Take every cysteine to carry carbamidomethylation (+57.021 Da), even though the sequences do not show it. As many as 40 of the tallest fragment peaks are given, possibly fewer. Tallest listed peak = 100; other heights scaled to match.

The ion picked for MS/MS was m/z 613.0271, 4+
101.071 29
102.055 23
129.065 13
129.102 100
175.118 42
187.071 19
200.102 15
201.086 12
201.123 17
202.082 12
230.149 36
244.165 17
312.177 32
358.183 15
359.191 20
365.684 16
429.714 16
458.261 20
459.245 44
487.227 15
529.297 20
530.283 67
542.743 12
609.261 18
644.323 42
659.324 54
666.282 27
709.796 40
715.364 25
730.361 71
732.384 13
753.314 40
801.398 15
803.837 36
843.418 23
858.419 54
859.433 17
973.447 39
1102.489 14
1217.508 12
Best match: TKEVADAQTSSNDEDGAAEAFHR
Posterior probability: 0.99
Elemental formula: C99H153N31O42 | Calculated mass: 2448.0789 Da | Error: +0.1 ppm | Cleavages seen: 21 of 22 | Measured neutral mass: 2448.079 Da | Stretches of unproven order: T1-K2
Interpreted peaks: 101.071 imm Q | 102.055 imm E | 129.065 int(GA) | 175.118 y(1) | 187.071 int(AD) | 200.102 int(AQ) | 201.086 int(AE) | 202.082 int(SN) | 230.149 b(2) | 312.177 y(2) | 358.183 b(7)²⁺ | 359.191 b(3) | 365.684 y(6)²⁺ | 429.714 y(8)²⁺ | 458.261 b(4) | 459.245 y(3) | 487.227 y(9)²⁺ | 529.297 b(5) | 530.283 y(4) | 542.743 y(10)-H2O²⁺ | 609.261 y(11)²⁺ | 644.323 b(6) | 659.324 y(5) | 666.282 y(12)²⁺ | 709.796 y(13)²⁺ | 715.364 b(7) | 730.361 y(6) | 753.314 y(14)²⁺ | 801.398 y(7) | 803.837 y(15)²⁺ | 843.418 b(8) | 858.419 y(8) | 973.447 y(9) | 1102.489 y(10) | 1217.508 y(11)

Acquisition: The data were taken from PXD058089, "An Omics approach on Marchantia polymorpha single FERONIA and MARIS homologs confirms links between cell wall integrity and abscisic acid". The sample originates from Marchantia polymorpha. The sample: run type: fraction series; material: thallus with rhizoids; pooled conditions: Tak-1, Tak-2, Mpfer-1, Mpmri-1; extract: strong cation exchange fractionation; fraction: SCX fraction 7. enzyme=trypsin. Setup: Q Exactive Plus, HCD.